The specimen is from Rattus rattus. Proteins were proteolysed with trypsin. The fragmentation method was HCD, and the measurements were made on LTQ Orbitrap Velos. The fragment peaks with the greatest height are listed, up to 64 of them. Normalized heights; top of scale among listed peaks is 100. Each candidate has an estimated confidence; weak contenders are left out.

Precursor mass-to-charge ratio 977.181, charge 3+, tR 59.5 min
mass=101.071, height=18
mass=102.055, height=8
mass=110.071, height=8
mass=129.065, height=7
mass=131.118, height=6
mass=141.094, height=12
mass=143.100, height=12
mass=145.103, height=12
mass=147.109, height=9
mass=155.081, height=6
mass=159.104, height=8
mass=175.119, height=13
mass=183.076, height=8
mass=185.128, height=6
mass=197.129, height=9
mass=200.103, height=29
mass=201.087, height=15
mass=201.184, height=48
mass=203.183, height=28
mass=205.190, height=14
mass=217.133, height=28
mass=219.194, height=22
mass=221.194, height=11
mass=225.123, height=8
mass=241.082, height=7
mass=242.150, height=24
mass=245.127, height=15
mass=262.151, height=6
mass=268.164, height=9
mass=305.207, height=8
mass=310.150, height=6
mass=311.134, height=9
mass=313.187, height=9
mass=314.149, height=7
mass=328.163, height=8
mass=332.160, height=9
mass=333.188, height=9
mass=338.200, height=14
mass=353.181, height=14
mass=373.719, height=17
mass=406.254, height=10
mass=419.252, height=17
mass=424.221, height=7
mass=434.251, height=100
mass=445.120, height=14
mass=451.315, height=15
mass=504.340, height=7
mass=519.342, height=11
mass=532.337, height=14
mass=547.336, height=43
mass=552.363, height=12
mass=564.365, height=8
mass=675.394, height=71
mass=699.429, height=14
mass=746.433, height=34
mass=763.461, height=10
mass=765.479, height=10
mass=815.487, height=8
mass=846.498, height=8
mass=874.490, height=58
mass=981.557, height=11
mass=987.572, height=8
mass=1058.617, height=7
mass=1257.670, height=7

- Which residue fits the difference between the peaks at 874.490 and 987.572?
  Here the gap is 113.082, a match for leucine or isoleucine (L/I) with its residue mass of 113.084.

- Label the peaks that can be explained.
  y1 175.119
y2 262.151
y3 333.188
y4 765.479
y6 981.557
y8 1257.670
b1 434.251
b2 547.336
b3 675.394
b4 746.433
b5 874.490
b6 987.572
b7 1058.617
y2-NH3 245.127
a1 406.254
a2 519.342
a5 846.498
internal AE-H2O 183.076
internal IA 185.128
internal QA 200.103
internal AE 201.087
internal LQ 242.150
internal LQA 313.187
internal QAQ 328.163
internal K(itraq8)A 504.340
Imm-Q 101.071
Imm-E 102.055
tag ion 305.207

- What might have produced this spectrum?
  (itraq8)-ELQAQIAELQEDFESEK(itraq8)ASR - almost certain

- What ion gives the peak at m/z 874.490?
  The ion observed at m/z 874.490 is b5. It represents the first 5 residues (ELQAQ), charge 1+.

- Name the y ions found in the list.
  y1, y2, y3, y4, y6 and y8.

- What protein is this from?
  Myosin-10 (Myh10, Q9JLT0, Rattus norvegicus), residues 1115 to 1134.

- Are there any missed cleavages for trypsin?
  The chain stayed uncut after K17, which makes 1.